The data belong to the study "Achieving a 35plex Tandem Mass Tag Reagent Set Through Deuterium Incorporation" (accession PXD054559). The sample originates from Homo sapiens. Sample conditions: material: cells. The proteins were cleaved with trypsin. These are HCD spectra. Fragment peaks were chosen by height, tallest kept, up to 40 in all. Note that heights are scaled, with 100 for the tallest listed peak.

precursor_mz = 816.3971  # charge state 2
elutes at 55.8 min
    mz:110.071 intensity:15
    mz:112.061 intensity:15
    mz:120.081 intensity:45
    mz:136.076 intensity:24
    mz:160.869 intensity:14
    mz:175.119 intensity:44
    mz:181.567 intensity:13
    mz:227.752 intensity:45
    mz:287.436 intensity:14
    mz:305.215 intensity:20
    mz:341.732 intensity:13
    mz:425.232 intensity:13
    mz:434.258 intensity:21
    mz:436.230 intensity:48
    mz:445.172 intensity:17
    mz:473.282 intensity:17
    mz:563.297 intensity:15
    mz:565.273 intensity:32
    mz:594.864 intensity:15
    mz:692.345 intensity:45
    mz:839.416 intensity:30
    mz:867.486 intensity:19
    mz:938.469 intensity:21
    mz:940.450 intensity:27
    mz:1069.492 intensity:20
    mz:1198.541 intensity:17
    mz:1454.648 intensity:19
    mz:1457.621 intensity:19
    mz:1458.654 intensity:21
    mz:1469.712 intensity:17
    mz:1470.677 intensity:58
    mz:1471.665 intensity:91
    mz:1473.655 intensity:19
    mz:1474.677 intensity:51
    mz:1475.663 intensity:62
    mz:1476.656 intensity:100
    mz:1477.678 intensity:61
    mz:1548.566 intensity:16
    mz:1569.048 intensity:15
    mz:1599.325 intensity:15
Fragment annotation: 175.12: y1 +R | 436.23: y3 +FN | 565.27: y4 +E | 940.45: y7 +FVE | 1069.49: y8 +E | 1198.54: y9 +E | 434.26: b1 +[+304.2071]-E | 563.30: b2 +E | 692.35: b3 +E | 839.42: b4 +F | 938.47: b5 +V | 120.08: imm(F) | 305.22: tag ion
Candidates, best first:
1. [+304.2071]-EEEFVEEFNR	confident
PTMs: a TMTpro tag on the N-terminus | Formula: C66[13C]7H107N15[15N]2O25 | Calculated monoisotopic mass: 1630.7800 Da | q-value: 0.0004 | Source protein: E3 ubiquitin-protein ligase XIAP (XIAP, P98170) | Protein positions: 20-29 | Taxon: Homo sapiens | Residues whose order the peaks leave open: F8-N9